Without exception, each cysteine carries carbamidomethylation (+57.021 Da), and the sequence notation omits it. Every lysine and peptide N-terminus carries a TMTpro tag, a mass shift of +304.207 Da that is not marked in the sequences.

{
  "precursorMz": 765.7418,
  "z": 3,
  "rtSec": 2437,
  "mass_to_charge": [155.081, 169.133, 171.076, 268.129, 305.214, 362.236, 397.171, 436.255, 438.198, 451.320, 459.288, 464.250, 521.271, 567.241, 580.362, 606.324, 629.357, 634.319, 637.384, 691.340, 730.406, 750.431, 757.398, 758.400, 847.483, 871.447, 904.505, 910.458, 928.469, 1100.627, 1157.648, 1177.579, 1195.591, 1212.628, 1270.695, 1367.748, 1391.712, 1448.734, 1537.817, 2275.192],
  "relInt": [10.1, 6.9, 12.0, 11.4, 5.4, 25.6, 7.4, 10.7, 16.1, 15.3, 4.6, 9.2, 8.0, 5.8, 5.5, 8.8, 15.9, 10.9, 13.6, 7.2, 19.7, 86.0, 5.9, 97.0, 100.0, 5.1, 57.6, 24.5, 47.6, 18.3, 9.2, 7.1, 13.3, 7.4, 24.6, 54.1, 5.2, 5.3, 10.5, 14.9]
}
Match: GPP[+15.9949]GEP[+15.9949]GPP[+15.9949]GPVGPP[+15.9949]GEK
Probability correct: 70%
Runners-up: none of these (prob. 30%)
Precursor neutral mass: 2294.204 Da
What each peak is:
* 155.081 = internal GP
* 171.076 = internal P[+15.9949]G
* 268.129 = internal PP[+15.9949]G
* 305.214 = whole tag
* 362.236 = b1+
* 397.171 = internal PP[+15.9949]GE
* 438.198 = internal P[+15.9949]GPP[+15.9949]G
* 451.320 = y1+
* 459.288 = b2+
* 464.250 = internal PP[+15.9949]GPV
* 521.271 = internal PP[+15.9949]GPVG
* 567.241 = internal PP[+15.9949]GEP[+15.9949]G
* 580.362 = y2+
* 629.357 = b4+
* 637.384 = y3+
* 730.406 = a5+
* 750.431 = y4+
* 758.400 = b5+
* 847.483 = y5+
* 871.447 = b6+
* 904.505 = y6+
* 910.458 = b7-H2O+
* 928.469 = b7+
* 1100.627 = y8+
* 1157.648 = y9+
* 1177.579 = b10-H2O+
* 1195.591 = b10+
* 1270.695 = y10+
* 1367.748 = y11+
* 1391.712 = b12+
* 1448.734 = b13+
* 1537.817 = y13+

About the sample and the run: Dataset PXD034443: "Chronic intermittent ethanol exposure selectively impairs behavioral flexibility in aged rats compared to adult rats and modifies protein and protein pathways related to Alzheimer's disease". The sample derives from Rattus norvegicus. Sample conditions: material: hippocampus; time: young adult (8 weeks old at start); tmt mix: ethanol gavage and water gavage rats; fraction: 17. The protease used was trypsin. The peptides were measured on Q Exactive HF.